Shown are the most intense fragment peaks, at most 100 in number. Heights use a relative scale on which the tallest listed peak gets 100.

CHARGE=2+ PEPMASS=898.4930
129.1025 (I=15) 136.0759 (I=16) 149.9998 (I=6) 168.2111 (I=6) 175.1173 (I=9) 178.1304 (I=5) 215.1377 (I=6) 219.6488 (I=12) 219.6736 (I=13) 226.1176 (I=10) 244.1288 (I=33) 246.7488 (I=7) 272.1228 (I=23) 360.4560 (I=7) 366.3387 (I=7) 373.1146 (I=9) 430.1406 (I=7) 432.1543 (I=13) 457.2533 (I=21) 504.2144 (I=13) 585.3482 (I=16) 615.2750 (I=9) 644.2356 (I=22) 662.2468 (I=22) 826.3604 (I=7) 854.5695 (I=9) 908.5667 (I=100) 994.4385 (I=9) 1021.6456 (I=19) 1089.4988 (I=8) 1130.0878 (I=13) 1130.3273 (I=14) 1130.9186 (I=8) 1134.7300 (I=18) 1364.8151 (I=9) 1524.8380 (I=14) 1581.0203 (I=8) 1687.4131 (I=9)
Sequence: [Carbamidomethyl]-DVC[Carbamidomethyl]TELLPLIKPQGR
How sure: 0.70
Other contenders: other [0.30]
Measured neutral mass: 1794.971 Da
Matched peaks:
m/z 175.1173: y1
m/z 226.1176: int(PQ)
m/z 244.1288: a2
m/z 272.1228: b2
m/z 432.1543: b3
m/z 457.2533: y4
m/z 585.3482: y5
m/z 644.2356: b5-H2O
m/z 662.2468: b5
m/z 908.5667: y8
m/z 1021.6456: y9
m/z 1134.7300: y10
m/z 1364.8151: y12
m/z 1524.8380: y13

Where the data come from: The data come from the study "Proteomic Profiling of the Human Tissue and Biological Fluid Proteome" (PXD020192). The analysed material came from Homo sapiens. The sample: material: medulla oblongata; clinical group: normal. The proteins underwent trypsin digestion. Setup: Q Exactive HF, HCD.